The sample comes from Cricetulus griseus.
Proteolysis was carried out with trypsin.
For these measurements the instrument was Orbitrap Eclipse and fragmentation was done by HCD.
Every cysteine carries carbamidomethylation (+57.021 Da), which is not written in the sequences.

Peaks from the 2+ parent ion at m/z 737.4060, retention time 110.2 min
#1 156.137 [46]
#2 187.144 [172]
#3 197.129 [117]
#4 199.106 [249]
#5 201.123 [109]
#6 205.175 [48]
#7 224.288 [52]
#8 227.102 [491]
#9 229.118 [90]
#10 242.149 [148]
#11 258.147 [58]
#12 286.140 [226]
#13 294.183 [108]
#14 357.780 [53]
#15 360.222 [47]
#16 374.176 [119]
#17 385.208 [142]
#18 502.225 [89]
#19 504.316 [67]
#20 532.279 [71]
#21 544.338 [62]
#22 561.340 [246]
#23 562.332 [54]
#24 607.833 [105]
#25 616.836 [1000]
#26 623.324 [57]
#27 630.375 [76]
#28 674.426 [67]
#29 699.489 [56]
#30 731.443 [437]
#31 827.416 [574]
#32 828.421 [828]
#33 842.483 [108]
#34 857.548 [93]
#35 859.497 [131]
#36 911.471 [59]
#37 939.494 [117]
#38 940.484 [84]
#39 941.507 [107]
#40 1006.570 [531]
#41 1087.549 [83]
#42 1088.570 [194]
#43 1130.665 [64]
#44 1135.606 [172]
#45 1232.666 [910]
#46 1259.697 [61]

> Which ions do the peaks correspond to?
197.129 -> int. VP, 199.106 -> int. PE-CO, 227.102 -> int. PE, 242.149 -> b(3), 294.183 -> y(2), 502.225 -> int. PEFQ, 504.316 -> y(4), 561.340 -> y(5), 607.833 -> y(11)-H2O^2, 616.836 -> y(11)^2, 674.426 -> y(6), 731.443 -> y(7), 842.483 -> y(8)-NH3, 859.497 -> y(8), 1006.570 -> y(9), 1135.606 -> y(10), 1232.666 -> y(11)

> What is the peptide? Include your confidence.
AAVPEFQGLGPLFK [0.99]

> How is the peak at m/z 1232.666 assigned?
The peak at m/z 1232.666 is y(11): the last 11 residues (PEFQGLGPLFK), charge 1+.

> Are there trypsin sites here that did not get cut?
It has none.